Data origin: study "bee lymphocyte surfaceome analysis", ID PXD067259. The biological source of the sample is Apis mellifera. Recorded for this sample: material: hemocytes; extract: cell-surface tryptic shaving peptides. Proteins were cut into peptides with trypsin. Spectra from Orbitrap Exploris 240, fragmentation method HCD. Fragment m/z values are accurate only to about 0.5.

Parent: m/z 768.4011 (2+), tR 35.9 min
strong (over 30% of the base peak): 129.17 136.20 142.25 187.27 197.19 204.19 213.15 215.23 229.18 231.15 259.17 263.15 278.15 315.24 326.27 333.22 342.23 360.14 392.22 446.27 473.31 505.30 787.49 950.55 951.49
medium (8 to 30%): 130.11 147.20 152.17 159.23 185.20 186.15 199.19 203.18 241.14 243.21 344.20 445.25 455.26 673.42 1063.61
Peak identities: 147.20 = y1 +K, 204.19 = y2 +G, 333.22 = y3 +E, 446.27 = y4 +L, 673.42 = y6 +NI, 787.49 = y7 +N, 950.55 = y8 +Y, 1063.61 = y9 +I, 215.23 = b2 +LT, 344.20 = b3 +E, 473.31 = b4 +E, 129.17 = y1-H2O, 197.19 = b2-H2O, 326.27 = b3-H2O, 455.26 = b4-H2O, 187.27 = a2, 445.25 = a4, 136.20 = Y immonium, 951.49 = y8 iso1
Leading candidate: LTEEIYNNILEGK - very high, 99%
Mods: none
Molecular formula: C68H110N16O24
Explained intensity: 57%
Neutral mass: 1534.788 Da
Order not shown by the fragments: L1-T2, N8-I9